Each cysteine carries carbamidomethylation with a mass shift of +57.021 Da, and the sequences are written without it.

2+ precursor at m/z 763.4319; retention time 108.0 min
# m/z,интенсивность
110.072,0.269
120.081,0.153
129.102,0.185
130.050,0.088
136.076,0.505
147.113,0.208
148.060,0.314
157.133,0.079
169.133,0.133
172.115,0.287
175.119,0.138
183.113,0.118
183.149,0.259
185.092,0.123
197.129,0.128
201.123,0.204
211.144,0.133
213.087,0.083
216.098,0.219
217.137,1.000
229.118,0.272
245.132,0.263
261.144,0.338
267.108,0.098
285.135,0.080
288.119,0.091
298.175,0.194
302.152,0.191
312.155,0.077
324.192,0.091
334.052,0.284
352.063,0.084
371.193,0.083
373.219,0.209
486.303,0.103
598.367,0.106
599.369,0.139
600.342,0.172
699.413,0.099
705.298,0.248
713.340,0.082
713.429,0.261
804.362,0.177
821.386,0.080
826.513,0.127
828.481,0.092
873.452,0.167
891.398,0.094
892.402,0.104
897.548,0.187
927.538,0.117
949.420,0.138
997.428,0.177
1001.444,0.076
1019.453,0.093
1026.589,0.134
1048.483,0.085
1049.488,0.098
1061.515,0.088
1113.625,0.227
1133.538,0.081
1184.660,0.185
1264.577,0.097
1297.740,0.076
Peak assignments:
* 175.119 = y1 +R
* 373.219 = y3 +PT
* 486.303 = y4 +I
* 600.342 = y5 +N
* 713.429 = y6 +L
* 826.513 = y7 +L
* 897.548 = y8 +A
* 1026.589 = y9 +E
* 1113.625 = y10 +S
* 1184.660 = y11 +A
* 1297.740 = y12 +L
* 229.118 = b2 +EV
* 324.192 = b3-H2O
* 201.123 = a2
* 288.119 = ASE internal
Leading candidate: EVLASEALLNIPTR
P(correct): 0.99
Monoisotopic mass: 1524.8512 Da | Bonds covered: 11 of 13 | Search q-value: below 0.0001 | From protein: CWF19-like protein 1 (cwf19l1, A0A8C4HAU5) | Protein positions: 513-526 | Taxon: Dicentrarchus labrax | Observed mass: 1524.849 Da

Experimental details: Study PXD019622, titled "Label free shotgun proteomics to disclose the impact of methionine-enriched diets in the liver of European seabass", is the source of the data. The sample comes from Dicentrarchus labrax. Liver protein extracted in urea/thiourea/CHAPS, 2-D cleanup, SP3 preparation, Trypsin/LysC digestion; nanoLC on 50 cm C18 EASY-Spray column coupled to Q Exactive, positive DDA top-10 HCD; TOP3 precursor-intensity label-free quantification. Conditions of this sample: material: liver; time: 85 days of feeding. The enzyme used for digestion was trypsin. Instrument: Q Exactive.